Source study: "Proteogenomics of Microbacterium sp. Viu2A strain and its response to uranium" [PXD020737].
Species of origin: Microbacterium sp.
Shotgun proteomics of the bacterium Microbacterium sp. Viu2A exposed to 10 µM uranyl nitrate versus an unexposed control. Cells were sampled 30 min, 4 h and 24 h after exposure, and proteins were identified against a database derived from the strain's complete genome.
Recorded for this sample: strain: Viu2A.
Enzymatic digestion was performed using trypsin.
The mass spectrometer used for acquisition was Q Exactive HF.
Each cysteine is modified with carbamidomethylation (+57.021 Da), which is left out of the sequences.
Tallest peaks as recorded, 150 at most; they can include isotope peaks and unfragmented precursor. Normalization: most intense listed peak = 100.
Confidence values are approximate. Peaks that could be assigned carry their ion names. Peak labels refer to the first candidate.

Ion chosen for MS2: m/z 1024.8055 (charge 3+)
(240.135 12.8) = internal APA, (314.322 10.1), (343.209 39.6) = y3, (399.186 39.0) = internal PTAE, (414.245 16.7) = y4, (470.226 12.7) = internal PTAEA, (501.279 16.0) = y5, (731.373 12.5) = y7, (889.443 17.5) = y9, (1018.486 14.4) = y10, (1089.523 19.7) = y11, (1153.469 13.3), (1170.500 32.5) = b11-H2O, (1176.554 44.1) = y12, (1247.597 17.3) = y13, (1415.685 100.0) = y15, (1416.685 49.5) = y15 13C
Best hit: NLSETQNDQSAPTAEAPAASAESATESAPAR
Est. probability: 0.90
PTMs: none
Precursor error: +1.0 ppm
Bond coverage: 10 of 30
Source protein: Transcription termination factor Rho (rho, A0A4Y4B8I8)
Measured neutral mass: 3071.395 Da
Peptide ends: one end was not made by the enzyme